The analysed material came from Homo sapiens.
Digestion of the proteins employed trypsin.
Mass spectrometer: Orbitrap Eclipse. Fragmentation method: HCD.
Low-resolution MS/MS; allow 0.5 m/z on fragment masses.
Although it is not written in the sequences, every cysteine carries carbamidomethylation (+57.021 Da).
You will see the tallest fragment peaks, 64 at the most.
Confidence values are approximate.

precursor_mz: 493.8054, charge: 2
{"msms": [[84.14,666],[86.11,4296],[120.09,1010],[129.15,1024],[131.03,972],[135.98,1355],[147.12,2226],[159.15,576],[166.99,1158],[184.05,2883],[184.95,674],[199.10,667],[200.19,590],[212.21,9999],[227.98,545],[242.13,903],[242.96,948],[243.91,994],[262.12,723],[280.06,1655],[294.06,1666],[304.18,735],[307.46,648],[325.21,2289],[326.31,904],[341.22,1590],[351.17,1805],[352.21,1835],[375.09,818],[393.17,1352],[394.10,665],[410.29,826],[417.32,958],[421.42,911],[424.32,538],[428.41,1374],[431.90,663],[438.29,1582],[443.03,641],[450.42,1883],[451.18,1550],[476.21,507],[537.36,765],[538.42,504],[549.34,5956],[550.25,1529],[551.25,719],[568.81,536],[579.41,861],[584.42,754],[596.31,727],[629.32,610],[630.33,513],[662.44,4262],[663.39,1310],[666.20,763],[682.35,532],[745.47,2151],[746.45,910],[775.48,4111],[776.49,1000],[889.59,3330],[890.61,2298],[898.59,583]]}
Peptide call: PNILVVGFK (firm)
Precursor mass error: +0.2 ppm | Explained intensity: 59% | Cleavages seen: 8 of 8 | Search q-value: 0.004 | Source protein: Solute carrier family 12 member 3 (SLC12A3, P55017) | Taxon: Homo sapiens | Neutral mass: 985.596 Da | Order taken from the database: none
Interpreted peaks:
ion	m/z
imm(L/I)	86.11
imm(F)	120.09
y1-H2O	129.15
y1	147.12
a2	184.05
b2	212.21
y2	294.06
b3	325.21
y3	351.17
a4	410.29
b4	438.29
y4	450.42
b5	537.36
y5	549.34
y5 13C	550.25
y6	662.44
y6 13C	663.39
y7	775.48
y7 13C	776.49
y8	889.59
y8 13C	890.61